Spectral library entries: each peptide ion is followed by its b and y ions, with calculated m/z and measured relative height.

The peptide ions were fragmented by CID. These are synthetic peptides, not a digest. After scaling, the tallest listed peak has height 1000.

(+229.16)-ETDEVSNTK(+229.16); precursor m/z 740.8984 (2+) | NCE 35
> 359.213 180 [b1+]
> 376.276 240 [y1+]
> 460.260 30 [b2+]
> 477.323 120 [y2+]
> 575.287 1000 [b3+]
> 591.366 170 [y3+]
> 678.398 530 [y4+]
> 704.330 410 [b4+]
> 777.467 170 [y5+]
> 803.398 290 [b5+]
> 890.430 110 [b6+]
> 906.509 840 [y6+]
> 1004.473 180 [b7+]
> 1021.536 90 [y7+]
> 1105.521 110 [b8+]
> 1122.584 320 [y8+]

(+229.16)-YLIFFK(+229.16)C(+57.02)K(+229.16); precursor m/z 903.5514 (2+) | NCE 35
> 376.276 100 [y1+]
> 393.234 340 [b1+]
> 506.318 550 [b2+]
> 520.820 70 [y4++]
> 536.306 230 [y2+]
> 594.354 160 [y5++]
> 619.402 570 [b3+]
> 635.902 70 [b6++]
> 650.896 110 [y6++]
> 707.438 180 [y7++]
> 715.917 60 [b7++]
> 766.470 430 [b4+]
> 893.564 240 [y3+]
> 913.539 110 [b5+]
> 1040.633 470 [y4+]
> 1187.701 1000 [y5+]
> 1270.796 220 [b6+]
> 1300.785 500 [y6+]
> 1413.869 350 [y7+]
> 1430.827 90 [b7+]

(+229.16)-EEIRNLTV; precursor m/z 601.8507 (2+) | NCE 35
> 219.134 50 [y2+]
> 332.218 20 [y3+]
> 358.227 20 [y6++]
> 359.213 190 [b1+]
> 379.224 330 [b4++]
> 422.748 90 [y7++]
> 436.245 370 [b5++]
> 446.261 10 [y4+]
> 488.255 1000 [b2+]
> 492.787 290 [b6++]
> 543.311 560 [b7++]
> 715.446 890 [y6+]
> 757.441 50 [b4+]
> 844.489 180 [y7+]
> 871.484 20 [b5+]
> 984.568 30 [b6+]

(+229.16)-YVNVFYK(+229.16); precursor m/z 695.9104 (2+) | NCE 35
> 376.276 350 [y1+]
> 393.234 620 [b1+]
> 492.302 510 [b2+]
> 499.797 20 [y6++]
> 539.339 540 [y2+]
> 606.345 830 [b3+]
> 686.407 770 [y3+]
> 705.413 440 [b4+]
> 785.476 360 [y4+]
> 852.482 460 [b5+]
> 899.519 1000 [y5+]
> 998.587 730 [y6+]
> 1015.545 200 [b6+]

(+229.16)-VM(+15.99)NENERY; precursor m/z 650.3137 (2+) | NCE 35
> 329.239 435 [b1+]
> 338.182 739 [y2+]
> 412.680 130 [y6++]
> 467.225 130 [y3+]
> 476.274 217 [b2+]
> 486.198 43 [y7++]
> 559.777 1000 [b7++]
> 581.268 783 [y4+]
> 590.317 174 [b3+]
> 710.310 87 [y5+]
> 719.360 696 [b4+]
> 824.353 174 [y6+]
> 833.402 217 [b5+]
> 962.445 783 [b6+]
> 971.389 391 [y7+]

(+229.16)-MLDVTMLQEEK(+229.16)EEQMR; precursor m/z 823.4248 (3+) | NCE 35
> 306.159 32 [y2+]
> 361.211 111 [b1+]
> 434.218 159 [y3+]
> 474.295 95 [b2+]
> 525.284 317 [y6++]
> 563.261 206 [y4+]
> 589.322 889 [b3+]
> 654.327 79 [y8++]
> 688.390 206 [b4+]
> 692.303 95 [y5+]
> 718.356 63 [y9++]
> 774.898 127 [y10++]
> 789.438 206 [b5+]
> 840.418 63 [y11++]
> 888.986 175 [b11++]
> 890.942 63 [y12++]
> 920.478 238 [b6+]
> 940.476 1000 [y13++]
> 953.507 333 [b12++]
> 997.990 254 [y14++]
> 1018.028 428 [b13++]
> 1033.562 127 [b7+]
> 1049.561 63 [y6+]
> 1054.532 428 [y15++]
> 1082.057 317 [b14++]
> 1147.578 444 [b15++]
> 1161.621 111 [b8+]
> 1178.604 63 [y7+]
> 1290.663 111 [b9+]
> 1307.646 63 [y8+]
> 1419.706 79 [b10+]
> 1435.705 32 [y9+]
> 1548.789 32 [y10+]

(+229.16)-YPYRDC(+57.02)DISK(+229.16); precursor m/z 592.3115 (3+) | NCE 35
> 188.642 10 [y1++]
> 376.276 110 [y1+]
> 393.234 260 [b1+]
> 405.229 70 [b4++]
> 462.742 240 [b5++]
> 463.308 500 [y2+]
> 490.286 10 [b2+]
> 542.758 50 [b6++]
> 561.792 150 [y7++]
> 576.392 770 [y3+]
> 600.271 670 [b7++]
> 643.324 20 [y8++]
> 653.350 110 [b3+]
> 656.813 50 [b8++]
> 691.419 490 [y4+]
> 700.329 50 [b9++]
> 809.451 1000 [b4+]
> 851.449 90 [y5+]
> 924.478 20 [b5+]
> 966.476 40 [y6+]
> 1199.535 20 [b7+]

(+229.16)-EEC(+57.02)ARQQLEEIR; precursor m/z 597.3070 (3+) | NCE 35
> 175.119 20 [y1+]
> 288.203 220 [y2+]
> 359.213 10 [b1+]
> 417.246 30 [y3+]
> 438.216 20 [b5++]
> 488.255 40 [b2+]
> 546.288 20 [y4+]
> 566.274 30 [b7++]
> 571.817 10 [y9++]
> 622.816 40 [b8++]
> 648.286 20 [b3+]
> 651.833 40 [y10++]
> 659.372 30 [y5+]
> 687.338 230 [b9++]
> 716.354 30 [y11++]
> 719.323 20 [b4+]
> 751.859 1000 [b10++]
> 787.431 10 [y6+]
> 808.401 90 [b11++]
> 915.489 20 [y7+]